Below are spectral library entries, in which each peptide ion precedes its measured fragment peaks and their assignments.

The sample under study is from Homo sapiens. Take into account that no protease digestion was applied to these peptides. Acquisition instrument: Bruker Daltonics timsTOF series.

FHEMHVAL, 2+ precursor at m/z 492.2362
285.1270 / 11% <b2>
322.6900 / 9%
341.6400 / 9% <b5²⁺>
381.2020 / 10%
398.1360 / 16%
411.2310 / 10%
414.1740 / 56% <b3>
418.7020 / 11% <y7²⁺>
422.2180 / 9%
426.1460 / 13%
469.2640 / 11%
473.1240 / 9%
488.0050 / 9%
497.2170 / 17% <int EMHV>
506.2010 / 12%
515.2770 / 11%
527.2280 / 14%
534.7880 / 10%
535.2070 / 20% <int HEMH>
536.2010 / 9% <int HEMH iso1>
539.3280 / 32%
543.3620 / 9%
545.2120 / 28% <b4>
547.6570 / 9%
551.2300 / 10%
552.7010 / 10%
554.4870 / 9%
563.1870 / 17%
568.2520 / 35%
570.3210 / 16%
581.3210 / 13%
622.2720 / 12%
634.2580 / 9%
635.3620 / 12%
638.2780 / 10%
652.3640 / 15%
652.7070 / 9%
654.2800 / 70% <a5>
656.3500 / 17%
665.1720 / 10%
670.4350 / 11%
674.5730 / 9%
682.2700 / 100% <b5>
699.2690 / 12%
708.3980 / 31%
725.5960 / 10%
731.7920 / 10%
733.3140 / 20%
738.3070 / 10%
738.4520 / 27%
753.3500 / 45% <a6>
781.3290 / 25% <b6>
797.4510 / 10%
799.4390 / 11%
836.3970 / 13% <y7>
851.5300 / 42%
852.4210 / 11%
854.5480 / 13%
855.4050 / 16%
965.6080 / 11%
983.5970 / 16%
985.5940 / 32%
1129.6300 / 19%
1291.7260 / 28%
Confidence: 99%